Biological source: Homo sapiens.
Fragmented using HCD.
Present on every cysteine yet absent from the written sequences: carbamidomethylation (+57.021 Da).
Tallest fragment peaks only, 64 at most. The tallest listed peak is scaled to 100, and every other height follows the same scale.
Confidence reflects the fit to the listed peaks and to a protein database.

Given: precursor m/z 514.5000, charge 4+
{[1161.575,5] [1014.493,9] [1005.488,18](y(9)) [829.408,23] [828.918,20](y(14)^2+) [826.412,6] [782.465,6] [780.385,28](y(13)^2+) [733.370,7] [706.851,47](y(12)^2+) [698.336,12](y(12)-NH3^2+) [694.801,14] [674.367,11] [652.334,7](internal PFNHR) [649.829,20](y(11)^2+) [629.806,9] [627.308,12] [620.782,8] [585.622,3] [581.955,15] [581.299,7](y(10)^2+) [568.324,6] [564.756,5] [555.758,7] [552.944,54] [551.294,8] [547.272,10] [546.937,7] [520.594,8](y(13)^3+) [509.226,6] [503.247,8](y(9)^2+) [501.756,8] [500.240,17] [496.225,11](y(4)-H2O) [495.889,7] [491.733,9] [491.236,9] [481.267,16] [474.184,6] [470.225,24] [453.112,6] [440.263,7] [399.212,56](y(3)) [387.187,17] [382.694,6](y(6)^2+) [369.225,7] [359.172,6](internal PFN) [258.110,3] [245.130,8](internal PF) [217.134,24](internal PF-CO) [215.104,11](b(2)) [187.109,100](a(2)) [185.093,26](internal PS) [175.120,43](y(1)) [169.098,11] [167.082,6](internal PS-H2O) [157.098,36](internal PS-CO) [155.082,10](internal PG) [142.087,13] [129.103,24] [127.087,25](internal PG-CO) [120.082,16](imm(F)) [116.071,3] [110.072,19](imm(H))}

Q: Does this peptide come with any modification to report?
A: No, none to report.

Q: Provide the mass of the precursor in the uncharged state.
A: The calculation (m/z − 1.00728) × 4 returns 2053.971 Da.

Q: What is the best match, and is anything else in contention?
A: DVPSPFNHRPGSHLDSHR
Certainty: 0.90
Runners-up: nothing close